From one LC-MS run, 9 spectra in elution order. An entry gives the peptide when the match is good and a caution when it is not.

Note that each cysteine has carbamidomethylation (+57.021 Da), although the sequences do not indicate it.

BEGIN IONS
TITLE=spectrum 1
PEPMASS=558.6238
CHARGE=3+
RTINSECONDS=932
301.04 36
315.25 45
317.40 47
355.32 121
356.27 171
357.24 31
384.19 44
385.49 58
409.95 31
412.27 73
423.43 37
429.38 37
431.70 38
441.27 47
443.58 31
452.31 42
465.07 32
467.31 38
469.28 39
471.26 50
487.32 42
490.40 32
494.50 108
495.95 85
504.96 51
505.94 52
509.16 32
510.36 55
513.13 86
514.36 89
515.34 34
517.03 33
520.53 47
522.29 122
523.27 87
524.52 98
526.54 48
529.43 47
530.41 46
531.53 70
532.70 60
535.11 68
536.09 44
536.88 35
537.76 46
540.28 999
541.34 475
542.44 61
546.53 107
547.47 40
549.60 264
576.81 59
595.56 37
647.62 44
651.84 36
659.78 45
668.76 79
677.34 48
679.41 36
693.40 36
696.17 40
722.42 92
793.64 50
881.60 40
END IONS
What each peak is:
| m/z | ion |
|---|---|
| 540.28 | y9++ |
| 722.42 | b6 |
| 495.95 | b9-H2O++ |
Ranking: {"R(+10.01)VQEAQANTESEK(+8.01)R(+10.01)": "90%"}
PTMs: a heavy SILAC label on R1, a heavy SILAC label on K13 and a heavy SILAC label on R14; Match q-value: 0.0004; Measured neutral mass: 1672.850 Da; Residues the ladder does not order: R1-A5, A7-R14

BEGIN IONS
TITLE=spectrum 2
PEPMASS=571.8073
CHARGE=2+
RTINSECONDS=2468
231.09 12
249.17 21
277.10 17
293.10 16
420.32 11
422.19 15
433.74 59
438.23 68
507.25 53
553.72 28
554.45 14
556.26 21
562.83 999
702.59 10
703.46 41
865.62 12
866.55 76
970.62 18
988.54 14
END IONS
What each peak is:
| m/z | ion |
|---|---|
| 438.23 | y4 |
| 703.46 | y6 |
| 866.55 | y7 |
| 433.74 | y7++ |
| 507.25 | y8++ |
| 277.10 | b2 |
| 988.54 | b8 |
| 420.32 | y4-H2O |
| 556.26 | y5-H2O |
| 422.19 | b3-H2O |
| 249.17 | a2 |
| 562.83 | prec-H2O++ |
Ranking: {"EFYEK(+8.01)PSVK(+8.01)": "99%"}
PTMs: a heavy SILAC label on K5 and a heavy SILAC label on K9; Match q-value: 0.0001; Measured neutral mass: 1141.600 Da; Residues the ladder does not order: E4-K5, P6-V8

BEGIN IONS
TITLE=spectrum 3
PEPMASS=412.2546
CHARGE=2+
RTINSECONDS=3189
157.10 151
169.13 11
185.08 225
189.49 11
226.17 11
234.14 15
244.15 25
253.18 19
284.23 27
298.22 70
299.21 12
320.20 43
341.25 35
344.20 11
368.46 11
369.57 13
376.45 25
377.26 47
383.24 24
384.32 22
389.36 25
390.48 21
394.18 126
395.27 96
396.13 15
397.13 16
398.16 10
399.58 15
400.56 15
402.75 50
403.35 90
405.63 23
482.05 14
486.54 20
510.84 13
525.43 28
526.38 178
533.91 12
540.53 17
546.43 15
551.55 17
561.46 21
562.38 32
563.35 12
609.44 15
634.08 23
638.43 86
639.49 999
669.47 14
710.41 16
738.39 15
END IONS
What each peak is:
| m/z | ion |
|---|---|
| 284.23 | y2 |
| 526.38 | y4 |
| 639.49 | y5 |
| 320.20 | y5++ |
| 185.08 | b2 |
| 298.22 | b3 |
| 157.10 | a2 |
| 403.35 | prec-H2O++ |
Ranking: {"AILLEEK(+8.01)": "99%"}
PTMs: a heavy SILAC label on K7; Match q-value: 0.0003; Measured neutral mass: 822.495 Da; Residues the ladder does not order: A1-I2, L4-E5, E6-K7

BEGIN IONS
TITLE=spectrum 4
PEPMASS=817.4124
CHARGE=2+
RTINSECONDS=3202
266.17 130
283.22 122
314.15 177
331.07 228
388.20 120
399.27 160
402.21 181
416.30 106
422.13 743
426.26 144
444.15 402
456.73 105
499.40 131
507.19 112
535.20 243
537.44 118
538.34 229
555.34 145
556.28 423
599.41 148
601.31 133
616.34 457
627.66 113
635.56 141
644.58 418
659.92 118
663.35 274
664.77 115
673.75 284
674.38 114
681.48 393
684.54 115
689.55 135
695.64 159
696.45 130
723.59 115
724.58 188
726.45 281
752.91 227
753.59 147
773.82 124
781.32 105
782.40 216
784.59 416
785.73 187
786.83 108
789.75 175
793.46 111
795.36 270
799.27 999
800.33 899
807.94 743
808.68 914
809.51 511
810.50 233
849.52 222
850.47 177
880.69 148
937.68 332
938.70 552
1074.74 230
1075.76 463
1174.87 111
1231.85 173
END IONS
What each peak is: none made
Ranking: unassigned
Measured neutral mass: 1632.810 Da

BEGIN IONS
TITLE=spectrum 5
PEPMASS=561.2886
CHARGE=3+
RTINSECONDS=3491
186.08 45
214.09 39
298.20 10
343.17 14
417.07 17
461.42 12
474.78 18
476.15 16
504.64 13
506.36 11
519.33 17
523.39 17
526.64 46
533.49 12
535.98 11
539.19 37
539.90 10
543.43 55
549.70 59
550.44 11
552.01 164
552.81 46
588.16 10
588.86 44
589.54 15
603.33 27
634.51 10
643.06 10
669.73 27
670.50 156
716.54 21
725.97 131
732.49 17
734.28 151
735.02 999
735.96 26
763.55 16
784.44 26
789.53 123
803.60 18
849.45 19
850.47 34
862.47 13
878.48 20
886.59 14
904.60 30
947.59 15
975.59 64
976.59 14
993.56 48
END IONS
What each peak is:
| m/z | ion |
|---|---|
| 539.19 | y9++ |
| 588.86 | y10++ |
| 670.50 | y11++ |
| 735.02 | y12++ |
| 784.44 | y13++ |
| 214.09 | b2 |
| 734.28 | b6 |
| 725.97 | y12-H2O++ |
| 186.08 | a2 |
Ranking: {"NVEYVEDDK(+8.01)QGVLR(+10.01)": "99%"}
PTMs: a heavy SILAC label on K9 and a heavy SILAC label on R14; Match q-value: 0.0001; Measured neutral mass: 1680.844 Da; Residues the ladder does not order: D7-R14

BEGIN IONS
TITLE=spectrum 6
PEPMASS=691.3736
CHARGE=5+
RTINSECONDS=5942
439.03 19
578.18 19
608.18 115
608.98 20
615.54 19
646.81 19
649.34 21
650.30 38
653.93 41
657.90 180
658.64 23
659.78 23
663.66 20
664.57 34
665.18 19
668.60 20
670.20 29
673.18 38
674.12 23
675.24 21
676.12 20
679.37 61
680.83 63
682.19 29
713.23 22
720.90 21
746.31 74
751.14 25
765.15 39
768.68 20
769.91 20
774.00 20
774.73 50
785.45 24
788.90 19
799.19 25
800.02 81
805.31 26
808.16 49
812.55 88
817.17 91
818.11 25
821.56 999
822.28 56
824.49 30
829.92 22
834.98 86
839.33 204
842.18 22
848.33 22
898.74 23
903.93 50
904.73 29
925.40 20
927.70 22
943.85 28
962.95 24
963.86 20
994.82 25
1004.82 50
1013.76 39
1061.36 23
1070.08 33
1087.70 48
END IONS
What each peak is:
| m/z | ion |
|---|---|
| 608.18 | y10++ |
| 657.90 | y11++ |
| 812.55 | y6-H2O |
Ranking: {"VASTITSHDAGYLDK(+8.01)DLETIVGVQTEK(+8.01)PFK(+8.01)R(+10.01)": "70%"}
Measured neutral mass: 3451.832 Da

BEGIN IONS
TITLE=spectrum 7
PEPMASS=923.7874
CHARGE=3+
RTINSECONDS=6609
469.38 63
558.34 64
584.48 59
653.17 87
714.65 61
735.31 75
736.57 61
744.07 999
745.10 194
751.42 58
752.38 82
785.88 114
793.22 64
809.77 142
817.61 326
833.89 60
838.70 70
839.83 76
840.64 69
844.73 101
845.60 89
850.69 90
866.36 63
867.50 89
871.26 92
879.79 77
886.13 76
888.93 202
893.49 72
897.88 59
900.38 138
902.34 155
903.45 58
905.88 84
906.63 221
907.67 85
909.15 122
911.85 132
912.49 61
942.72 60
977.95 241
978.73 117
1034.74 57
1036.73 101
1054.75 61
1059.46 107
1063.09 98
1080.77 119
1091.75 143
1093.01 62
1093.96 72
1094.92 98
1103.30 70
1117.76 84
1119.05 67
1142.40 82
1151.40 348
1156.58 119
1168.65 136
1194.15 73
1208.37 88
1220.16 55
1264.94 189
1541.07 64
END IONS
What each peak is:
| m/z | ion |
|---|---|
| 469.38 | y4 |
| 1054.75 | y10 |
| 1168.65 | y11 |
| 977.95 | y18++ |
| 909.15 | b16++ |
| 1059.46 | b19++ |
| 1094.92 | b20++ |
| 1151.40 | b21++ |
| 1208.37 | b22++ |
| 1264.94 | b23++ |
| 1091.75 | y20-H2O++ |
| 653.17 | y6 or b11++ |
| 900.38 | b16-NH3++ or b16-H2O++ |
Ranking: {"M(+15.99)IDHGMNNVEFIAINTDGQALNLSK(+8.01)": "55%", "MIDHGM(+15.99)NNVEFIAINTDGQALNLSK(+8.01)": "45%"}
Measured neutral mass: 2768.340 Da

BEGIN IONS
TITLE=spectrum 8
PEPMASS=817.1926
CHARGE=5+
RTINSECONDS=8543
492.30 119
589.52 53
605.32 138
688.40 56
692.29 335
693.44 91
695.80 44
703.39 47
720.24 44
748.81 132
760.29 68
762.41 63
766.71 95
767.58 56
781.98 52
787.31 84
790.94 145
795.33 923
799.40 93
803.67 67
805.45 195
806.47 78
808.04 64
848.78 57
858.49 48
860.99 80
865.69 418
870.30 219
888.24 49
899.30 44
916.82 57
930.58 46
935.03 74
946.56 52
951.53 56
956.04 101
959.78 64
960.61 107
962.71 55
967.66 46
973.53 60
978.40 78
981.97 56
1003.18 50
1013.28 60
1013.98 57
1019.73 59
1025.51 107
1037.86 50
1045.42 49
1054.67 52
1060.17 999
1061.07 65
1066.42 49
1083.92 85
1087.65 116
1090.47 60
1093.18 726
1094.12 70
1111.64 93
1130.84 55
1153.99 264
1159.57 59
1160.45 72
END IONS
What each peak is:
| m/z | ion |
|---|---|
| 492.30 | y4 |
| 605.32 | y5 |
| 692.29 | y6 |
| 805.45 | y7 |
| 1090.47 | y10 |
| 946.56 | y17++ |
| 1003.18 | y18++ |
| 787.31 | y7-H2O |
| 1093.18 | b28+++ or b9 |
| 693.44 | y6 isotope |
| 806.47 | y7 isotope |
Ranking: {"DETQIHTHMCYSQFGQIIHAIHDLDADVISIETSR selected as M+1": "90%"}
PTMs: only the fixed ones; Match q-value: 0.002; Measured neutral mass: 4080.927 Da (M+1 peak); Residues the ladder does not order: D1-I17, H19-D25, A26-V28, E32-R35

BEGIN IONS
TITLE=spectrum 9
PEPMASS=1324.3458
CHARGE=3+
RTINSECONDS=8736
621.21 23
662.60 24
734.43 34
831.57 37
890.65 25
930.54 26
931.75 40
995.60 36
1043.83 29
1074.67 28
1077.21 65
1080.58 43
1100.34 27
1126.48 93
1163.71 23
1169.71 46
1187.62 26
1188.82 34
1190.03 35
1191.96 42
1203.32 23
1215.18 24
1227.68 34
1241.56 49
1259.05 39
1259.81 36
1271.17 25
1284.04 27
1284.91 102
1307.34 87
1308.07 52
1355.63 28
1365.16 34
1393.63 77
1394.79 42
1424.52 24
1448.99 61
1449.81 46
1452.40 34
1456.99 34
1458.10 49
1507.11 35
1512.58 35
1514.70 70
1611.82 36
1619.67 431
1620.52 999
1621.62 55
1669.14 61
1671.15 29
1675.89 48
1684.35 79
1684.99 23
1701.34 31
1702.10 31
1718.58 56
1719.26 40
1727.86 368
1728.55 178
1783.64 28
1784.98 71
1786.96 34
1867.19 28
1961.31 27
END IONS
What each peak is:
| m/z | ion |
|---|---|
| 930.54 | y9 |
| 1043.83 | y10 |
| 1187.62 | y12 |
| 1126.48 | y23++ |
| 1619.67 | y32++ |
| 1783.64 | y35++ |
| 734.43 | b6 |
Ranking: {"YELISQPNIQFAGQMTGVEGYVESAASGLVAGINLAHK(+8.01)": "90%"}
PTMs: a heavy SILAC label on K38; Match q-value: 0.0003; Measured neutral mass: 3970.016 Da; Residues the ladder does not order: Y1-L3, I4-Q6, P7-M15, T16-A26, S27-G28, V30-K38

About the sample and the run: Biological source: Staphylococcus aureus subsp. aureus str. Newman. The sample was digested using trypsin. For these spectra the fragmentation method was CID. The fragment scans are low resolution (about ±0.5 m/z).